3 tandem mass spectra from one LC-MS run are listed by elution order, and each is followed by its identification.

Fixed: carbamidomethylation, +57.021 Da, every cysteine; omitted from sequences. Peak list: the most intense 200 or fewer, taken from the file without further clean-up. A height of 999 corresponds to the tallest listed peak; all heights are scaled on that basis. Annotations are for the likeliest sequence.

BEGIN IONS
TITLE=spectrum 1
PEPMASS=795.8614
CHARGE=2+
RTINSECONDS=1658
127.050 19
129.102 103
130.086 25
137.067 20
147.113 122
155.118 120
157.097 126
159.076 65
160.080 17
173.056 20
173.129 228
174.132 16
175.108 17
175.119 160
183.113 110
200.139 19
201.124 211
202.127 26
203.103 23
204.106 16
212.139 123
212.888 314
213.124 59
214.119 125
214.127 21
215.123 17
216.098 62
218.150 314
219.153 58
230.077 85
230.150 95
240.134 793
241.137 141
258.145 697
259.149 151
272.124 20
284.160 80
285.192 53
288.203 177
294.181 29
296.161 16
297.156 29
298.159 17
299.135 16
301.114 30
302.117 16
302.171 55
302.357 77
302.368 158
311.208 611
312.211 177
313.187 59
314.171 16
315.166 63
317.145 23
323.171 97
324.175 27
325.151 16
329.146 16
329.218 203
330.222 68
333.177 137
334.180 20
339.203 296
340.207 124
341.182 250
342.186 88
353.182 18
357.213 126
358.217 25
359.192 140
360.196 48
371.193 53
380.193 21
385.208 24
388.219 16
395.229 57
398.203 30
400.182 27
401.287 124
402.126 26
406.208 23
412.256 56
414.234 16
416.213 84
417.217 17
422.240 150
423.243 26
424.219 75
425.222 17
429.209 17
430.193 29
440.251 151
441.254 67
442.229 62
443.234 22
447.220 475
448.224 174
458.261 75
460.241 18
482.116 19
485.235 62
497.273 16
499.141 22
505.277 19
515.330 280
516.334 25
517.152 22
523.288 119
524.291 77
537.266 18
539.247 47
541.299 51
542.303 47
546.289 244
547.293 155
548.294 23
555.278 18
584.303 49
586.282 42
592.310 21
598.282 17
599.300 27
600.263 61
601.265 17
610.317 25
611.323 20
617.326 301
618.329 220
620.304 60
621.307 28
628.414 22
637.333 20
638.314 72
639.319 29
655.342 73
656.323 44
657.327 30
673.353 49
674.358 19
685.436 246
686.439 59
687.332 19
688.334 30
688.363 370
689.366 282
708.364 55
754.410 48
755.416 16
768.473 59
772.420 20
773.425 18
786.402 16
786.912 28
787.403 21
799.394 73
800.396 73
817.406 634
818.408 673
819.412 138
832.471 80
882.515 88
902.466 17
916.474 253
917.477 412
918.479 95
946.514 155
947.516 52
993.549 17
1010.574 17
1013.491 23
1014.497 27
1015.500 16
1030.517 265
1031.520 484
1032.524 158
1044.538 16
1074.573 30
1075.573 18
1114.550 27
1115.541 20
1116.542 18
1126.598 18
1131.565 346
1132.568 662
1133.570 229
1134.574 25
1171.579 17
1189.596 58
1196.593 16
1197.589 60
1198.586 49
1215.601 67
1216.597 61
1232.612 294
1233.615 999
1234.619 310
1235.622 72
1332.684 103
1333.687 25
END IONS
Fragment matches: y1 +R = 175.12, y2 +L = 288.20, y3 +I = 401.29, y4 +N = 515.33, y5 +I = 628.41, y6 +G = 685.44, y7 +M[Oxidation] = 832.47, y8 +N = 946.51, y9 +Q = 1074.57, y10 +D = 1189.60, b2 +GD = 173.06, b4 +ND = 402.13, b5 +D = 517.15, y7-64 = 768.47, y8-64 = 882.52, y9-64 = 1010.57, y10-18 = 1171.58, b5-18 = 499.14, y4 iso1 = 516.33, y6 iso1 = 686.44, y8 iso1 = 947.52, y9 iso1 = 1075.57
Top candidate: GDNDDQNM[Oxidation]GINILR [0.90]
Likely interfering peptide: VGTVTTNVEAAVNDAK (2+, m/z 794.91): y1 = 147.11, b2 = 157.10, y2 = 218.15, b3 = 258.15, y3 = 333.18, b4 = 357.21, y4 = 447.22, b5 = 458.26, y5 = 546.29, y6 = 617.33, b7 = 673.35, y7 = 688.36, b8 = 772.42, y8 = 817.41, y9 = 916.47, y10 = 1030.52, y11 = 1131.57, y12 = 1232.61

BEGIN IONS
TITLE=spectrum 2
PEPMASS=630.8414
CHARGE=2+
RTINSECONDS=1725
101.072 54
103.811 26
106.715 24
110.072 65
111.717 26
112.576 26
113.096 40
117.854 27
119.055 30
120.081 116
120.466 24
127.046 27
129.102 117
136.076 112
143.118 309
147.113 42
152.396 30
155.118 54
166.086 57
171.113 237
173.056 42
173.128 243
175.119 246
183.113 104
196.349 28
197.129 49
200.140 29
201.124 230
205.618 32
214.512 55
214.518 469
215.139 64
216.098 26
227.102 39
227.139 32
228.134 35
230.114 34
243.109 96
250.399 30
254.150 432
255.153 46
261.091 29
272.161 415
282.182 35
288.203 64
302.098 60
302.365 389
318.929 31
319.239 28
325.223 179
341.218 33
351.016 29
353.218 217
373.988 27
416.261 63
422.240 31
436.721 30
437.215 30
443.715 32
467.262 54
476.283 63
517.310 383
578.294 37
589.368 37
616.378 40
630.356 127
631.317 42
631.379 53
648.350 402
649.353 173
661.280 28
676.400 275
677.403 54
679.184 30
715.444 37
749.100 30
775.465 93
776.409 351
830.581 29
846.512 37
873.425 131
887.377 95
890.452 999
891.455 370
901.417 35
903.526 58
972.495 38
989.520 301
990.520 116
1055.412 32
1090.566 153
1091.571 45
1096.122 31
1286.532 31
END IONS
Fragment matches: y1 +R = 175.12, y2 +L = 288.20, y3 +Q = 416.26, y4 +T = 517.31, y5 +M = 648.35, y6 +Q = 776.41, y7 +N = 890.45, y8 +V = 989.52, y9 +T = 1090.57, b2 +GL = 171.11, b3 +T = 272.16, y7-17 = 873.43, y7-18^2+ = 436.72, y7-17^2+ = 437.22, y8-17 = 972.50, b3-18 = 254.15, b4-18 = 353.22, b5-18 = 467.26, a2 = 143.12, internal TV-28 = 173.13, internal TV-18 = 183.11, internal LT-18 = 197.13, internal TV = 201.12, internal LT = 215.14, internal TQ = 230.11, internal NQ = 243.11, imm Q = 101.07, b3-18 iso1 = 255.15, y5 iso1 = 649.35, y7 iso1 = 891.46, y8 iso1 = 990.52, y9 iso1 = 1091.57
Top candidate: GLTVNQMTQLR [0.99]
Source protein: Large ribosomal subunit protein uL10 (rplJ, Q5ZYQ2) | Species: Legionella pneumophila

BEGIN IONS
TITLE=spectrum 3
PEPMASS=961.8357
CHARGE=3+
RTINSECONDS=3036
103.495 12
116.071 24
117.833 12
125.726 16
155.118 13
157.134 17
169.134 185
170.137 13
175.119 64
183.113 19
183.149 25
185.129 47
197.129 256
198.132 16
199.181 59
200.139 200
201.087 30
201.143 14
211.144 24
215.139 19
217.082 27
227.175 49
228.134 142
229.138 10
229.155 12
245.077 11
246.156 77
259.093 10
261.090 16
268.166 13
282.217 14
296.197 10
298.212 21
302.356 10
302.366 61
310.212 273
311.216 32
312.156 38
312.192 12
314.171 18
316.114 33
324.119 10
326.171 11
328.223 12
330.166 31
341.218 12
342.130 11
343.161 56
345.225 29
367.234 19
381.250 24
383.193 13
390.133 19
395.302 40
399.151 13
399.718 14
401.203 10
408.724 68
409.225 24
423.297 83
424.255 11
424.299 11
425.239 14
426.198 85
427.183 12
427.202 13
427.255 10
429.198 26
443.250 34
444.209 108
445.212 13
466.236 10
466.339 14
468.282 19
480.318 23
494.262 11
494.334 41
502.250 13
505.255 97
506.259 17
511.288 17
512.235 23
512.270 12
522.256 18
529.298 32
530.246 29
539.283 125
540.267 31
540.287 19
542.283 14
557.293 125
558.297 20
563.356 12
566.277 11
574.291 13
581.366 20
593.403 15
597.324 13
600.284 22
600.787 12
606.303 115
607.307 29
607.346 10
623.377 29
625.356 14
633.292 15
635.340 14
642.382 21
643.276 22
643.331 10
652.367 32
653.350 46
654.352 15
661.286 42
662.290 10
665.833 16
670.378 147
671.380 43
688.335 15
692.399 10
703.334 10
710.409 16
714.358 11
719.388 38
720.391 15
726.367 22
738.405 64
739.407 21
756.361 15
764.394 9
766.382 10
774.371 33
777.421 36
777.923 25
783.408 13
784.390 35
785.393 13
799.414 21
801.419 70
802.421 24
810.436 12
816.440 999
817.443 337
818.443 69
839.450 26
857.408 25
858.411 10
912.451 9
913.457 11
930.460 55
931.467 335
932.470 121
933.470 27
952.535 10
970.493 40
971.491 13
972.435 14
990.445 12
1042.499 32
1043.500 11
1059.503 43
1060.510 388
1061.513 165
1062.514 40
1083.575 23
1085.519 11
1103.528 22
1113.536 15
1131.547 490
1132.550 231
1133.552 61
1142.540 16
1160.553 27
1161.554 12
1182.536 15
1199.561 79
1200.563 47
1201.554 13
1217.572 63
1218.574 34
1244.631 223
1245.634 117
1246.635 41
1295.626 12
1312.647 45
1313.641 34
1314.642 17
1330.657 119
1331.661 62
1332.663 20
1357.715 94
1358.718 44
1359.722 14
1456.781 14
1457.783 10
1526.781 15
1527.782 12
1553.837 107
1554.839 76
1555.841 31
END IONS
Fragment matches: y1 +R = 175.12, y2 +A = 246.16, y3 +V = 345.23, y4 +C = 505.26, y5 +T = 606.30, y6 +L = 719.39, y7 +P = 816.44, y7^2+ = 408.72, y8 +D = 931.47, y8^2+ = 466.24, y9 +E = 1060.51, y10 +A = 1131.55, y10^2+ = 566.28, y11 +I = 1244.63, y12 +L = 1357.72, y13 +V = 1456.78, y14 +P = 1553.84, y14^2+ = 777.42, b2 +NI = 228.13, b3 +D = 343.16, b4 +T = 444.21, b5 +L = 557.29, b6 +L = 670.38, b7 +M = 801.42, b8 +E = 930.46, b9 +E = 1059.50, b10 +T = 1160.55, b11 +G = 1217.57, b12 +L = 1330.66, b14 +PV = 1526.78, y7-17 = 799.41, y7-18^2+ = 399.72, y8-18 = 913.46, y9-18 = 1042.50, y10-18 = 1113.54, b4-18 = 426.20, b4-17 = 427.18, b5-18 = 539.28, b5-17 = 540.27, b6-18 = 652.37, b6-17 = 653.35, b7-18 = 783.41, b7-17 = 784.39, b8-18 = 912.45, b10-18 = 1142.54, b11-18 = 1199.56, b12-18 = 1312.65, a2 = 200.14, a5 = 529.30, a6 = 642.38, a10 = 1132.55, internal IA-28 = 157.13, internal PV-28 = 169.13, internal LP-28 = 183.15, internal IA = 185.13, internal PV = 197.13, internal LL-28 = 199.18, internal AE = 201.09, internal LP = 211.14, internal TL = 215.14, internal DT = 217.08, internal LL = 227.18, internal ED = 245.08, internal EE = 259.09, internal ME = 261.09, internal GLP = 268.17, internal LIA = 298.21, internal LPV = 310.21, internal IDT-18 = 312.16, internal PLT = 312.19, internal IAE = 314.17, internal AED = 316.11, internal EDP-18 = 324.12, internal DPL = 326.17, internal TLL = 328.22, internal IDT = 330.17, internal EDP = 342.13, internal GLPV = 367.23, internal MEE = 390.13, internal ETGL = 401.20, internal LPVL = 423.30, internal LIAE = 427.26, internal IAED = 429.20, internal IDTL = 443.25, internal PVLIA = 494.33, internal PVLIAE = 623.38, internal PV-28 iso1 = 170.14, internal PV iso1 = 198.13, a2 iso1 = 201.14, b2 iso1 = 229.14, internal LPV iso1 = 311.22, y7^2+ iso1 = 409.23, internal LPVL iso1 = 424.30, b4-18 iso1 = 427.20, b4 iso1 = 445.21, y4 iso1 = 506.26, b5-18 iso1 = 540.29, b5 iso1 = 558.30, y5 iso1 = 607.31, b6-17 iso1 = 654.35, b6 iso1 = 671.38, y6 iso1 = 720.39, y14^2+ iso1 = 777.92, b7-17 iso1 = 785.39, b7 iso1 = 802.42, y7 iso1 = 817.44, y7 iso2 = 818.44, y8 iso1 = 932.47, y8 iso2 = 933.47, y9-18 iso1 = 1043.50, y9 iso1 = 1061.51, y9 iso2 = 1062.51, a10 iso1 = 1133.55, b10 iso1 = 1161.55, b11-18 iso1 = 1200.56, b11 iso1 = 1218.57, y11 iso1 = 1245.63, y11 iso2 = 1246.64, b12-18 iso1 = 1313.64, b12-18 iso2 = 1314.64, b12 iso1 = 1331.66, b12 iso2 = 1332.66, y12 iso1 = 1358.72, y12 iso2 = 1359.72, y13 iso1 = 1457.78, b14 iso1 = 1527.78, y14 iso1 = 1554.84, y14 iso2 = 1555.84
Top candidate: NIDTLLMEETGLPVLIAEDPLTCVAR [0.99]
Source protein: Cell shape-determining protein MreB (mreB_1, A0A0C9N220) | Species: Legionella pneumophila

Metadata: The specimen is from Legionella pneumophila. The protease used was trypsin. Instrument: Q Exactive, HCD.